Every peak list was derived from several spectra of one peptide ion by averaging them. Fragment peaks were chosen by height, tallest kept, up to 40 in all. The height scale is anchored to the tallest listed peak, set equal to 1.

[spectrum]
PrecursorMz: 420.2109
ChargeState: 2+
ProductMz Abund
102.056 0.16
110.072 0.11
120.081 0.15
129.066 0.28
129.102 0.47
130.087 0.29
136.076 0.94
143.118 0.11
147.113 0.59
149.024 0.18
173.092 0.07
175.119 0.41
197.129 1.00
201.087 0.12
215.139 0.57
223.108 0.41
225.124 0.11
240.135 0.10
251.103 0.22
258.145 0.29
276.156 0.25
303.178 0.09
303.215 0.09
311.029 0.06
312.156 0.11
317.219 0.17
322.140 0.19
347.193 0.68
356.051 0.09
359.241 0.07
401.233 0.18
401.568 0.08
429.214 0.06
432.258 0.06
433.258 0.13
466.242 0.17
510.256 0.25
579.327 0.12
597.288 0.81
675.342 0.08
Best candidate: EISYAEK
Probability correct: 99%
Modified residues: none
Formula: C37H58N8O14
Theoretical neutral mass: 838.4072 Da
Protein: Protein YqjC (yqjC, P42616)
Position in protein: 34-40
Protein's organism: Escherichia coli
Order not shown by the fragments: E1-I2
Peak annotations: 102.056 (a1), 129.102 (y1-H2O), 130.087 (y1-NH3), 136.076 (imm. Y), 147.113 (y1), 173.092 (int(AE-CO)), 201.087 (int(AE)), 215.139 (a2), 223.108 (int(SY-CO)), 225.124 (b2-H2O), 251.103 (int(SY)), 258.145 (y2-H2O), 276.156 (y2), 312.156 (b3-H2O), 322.140 (int(SYA)), 347.193 (y3), 510.256 (y4), 597.288 (y5)

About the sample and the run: Organism(s): Escherichia coli. How were the ions fragmented? By HCD.